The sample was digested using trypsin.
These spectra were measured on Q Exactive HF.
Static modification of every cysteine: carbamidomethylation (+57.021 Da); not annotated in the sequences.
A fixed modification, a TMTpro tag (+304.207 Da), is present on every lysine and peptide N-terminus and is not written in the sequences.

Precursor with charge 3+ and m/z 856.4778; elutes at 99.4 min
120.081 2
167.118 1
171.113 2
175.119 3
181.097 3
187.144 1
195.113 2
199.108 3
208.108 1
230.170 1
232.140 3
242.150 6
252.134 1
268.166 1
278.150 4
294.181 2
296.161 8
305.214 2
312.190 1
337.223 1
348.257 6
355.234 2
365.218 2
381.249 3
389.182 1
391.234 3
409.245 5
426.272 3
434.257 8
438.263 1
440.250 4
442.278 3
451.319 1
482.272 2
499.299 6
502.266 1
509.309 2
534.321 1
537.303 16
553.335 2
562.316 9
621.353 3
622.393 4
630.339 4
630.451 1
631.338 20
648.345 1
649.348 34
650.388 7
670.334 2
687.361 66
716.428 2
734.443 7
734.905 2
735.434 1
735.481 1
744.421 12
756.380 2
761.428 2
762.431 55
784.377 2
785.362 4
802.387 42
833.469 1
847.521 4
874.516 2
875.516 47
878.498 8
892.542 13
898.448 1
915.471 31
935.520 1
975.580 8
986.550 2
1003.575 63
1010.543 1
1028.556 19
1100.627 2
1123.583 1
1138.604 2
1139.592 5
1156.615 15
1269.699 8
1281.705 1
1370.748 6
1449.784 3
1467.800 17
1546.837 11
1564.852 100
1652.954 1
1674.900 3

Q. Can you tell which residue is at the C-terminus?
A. R, arginine.

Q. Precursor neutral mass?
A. 2566.412 Da, from (m/z − 1.00728) × 3.

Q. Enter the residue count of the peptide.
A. 21 residues long.

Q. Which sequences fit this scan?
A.
1) EQSLLQPPTLQLLN(deam)GMGPLGR [99%]

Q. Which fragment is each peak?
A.
167.12 → internal PP-CO
171.11 → internal LG
175.12 → y1
181.10 → internal PT-H2O
195.11 → internal PP
199.11 → internal PT
232.14 → y2
242.15 → internal LQ
268.17 → internal GPL
278.15 → internal PPT-H2O
294.18 → internal PTL-H2O
296.16 → internal PPT
305.21 → cleaved tag
312.19 → internal PTL
355.23 → internal LLQ
409.25 → internal PPTL
434.26 → b1
440.25 → internal PTLQ
442.28 → y4
482.27 → y5-NH3
499.30 → y5
534.32 → a2
537.30 → internal PPTLQ
553.34 → internal PTLQL
562.32 → b2
621.35 → a3
630.34 → y6
631.34 → b3-H2O
649.35 → b3
650.39 → internal PPTLQL
670.33 → y7-NH3
687.36 → y7
744.42 → b4-H2O
762.43 → b4
785.36 → y8-NH3
802.39 → y8
847.52 → a5
875.52 → b5
898.45 → y9-NH3
915.47 → y9
975.58 → a6
986.55 → b6-NH3
1003.58 → b6
1028.56 → y10
1100.63 → b7
1139.59 → y11-NH3
1156.62 → y11
1269.70 → y12
1281.71 → b9-NH3
1370.75 → y13
1449.78 → y14-H2O
1467.80 → y14
1546.84 → y15-H2O
1564.85 → y15
1652.95 → b12
1674.90 → y16-H2O

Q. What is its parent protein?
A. Serine/threonine-protein kinase SIK3 (Sik3, M0RD40), residues 528 to 548 (shared; other genes: 1).